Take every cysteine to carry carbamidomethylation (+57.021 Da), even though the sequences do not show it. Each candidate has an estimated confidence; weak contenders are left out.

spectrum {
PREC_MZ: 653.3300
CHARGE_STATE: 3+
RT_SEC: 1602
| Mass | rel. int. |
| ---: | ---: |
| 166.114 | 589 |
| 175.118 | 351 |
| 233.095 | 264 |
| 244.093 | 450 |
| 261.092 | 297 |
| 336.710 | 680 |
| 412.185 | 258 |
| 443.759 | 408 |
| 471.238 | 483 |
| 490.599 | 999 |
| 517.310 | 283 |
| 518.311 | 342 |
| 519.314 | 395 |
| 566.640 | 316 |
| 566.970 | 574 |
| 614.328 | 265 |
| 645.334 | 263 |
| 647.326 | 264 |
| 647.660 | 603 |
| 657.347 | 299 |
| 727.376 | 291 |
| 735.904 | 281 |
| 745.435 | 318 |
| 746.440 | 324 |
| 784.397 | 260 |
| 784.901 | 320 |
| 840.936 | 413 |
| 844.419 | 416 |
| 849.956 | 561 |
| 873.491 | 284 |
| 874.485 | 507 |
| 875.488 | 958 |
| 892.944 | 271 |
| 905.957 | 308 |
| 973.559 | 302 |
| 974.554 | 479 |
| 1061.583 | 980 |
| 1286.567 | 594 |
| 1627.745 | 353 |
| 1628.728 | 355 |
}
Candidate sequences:
* MEIDSRPNEVDIVERR: 90%
Calculated monoisotopic mass: 1956.9687 Da | Mass error: -0.3 ppm | Matched intensity: 37% | Bond coverage: 5 of 15 | Source protein: Chaperone protein ClpB (clpB, A0A0D8FVV8) | Position in protein: 391-406 | Measured neutral mass: 1956.968 Da | Order not shown by the fragments: M1-E2, I3-E9, V10-D11, I12-E14
Fragment matches:
175.12 y(1)
166.11 y(2)^2+
336.71 y(5)^2+
443.76 y(7)^2+
566.64 y(14)^3+
261.09 b(2)
1286.57 b(11)
1627.75 b(14)
784.40 y(13)-NH3^2+
840.94 y(14)-NH3^2+
233.10 a(2)
647.33 precursor-H2O^3+
647.66 precursor-NH3^3+
566.97 y(14)^3+ 13C
784.90 y(13)-NH3^2+ 13C

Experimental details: The sample is from Ferrimicrobium acidiphilum DSM 19497. Recorded for this sample: strain: DSM 19497; material: cells. Cleavage enzyme: trypsin. The peptide ions were fragmented by HCD; the mass spectrometer was Orbitrap Fusion.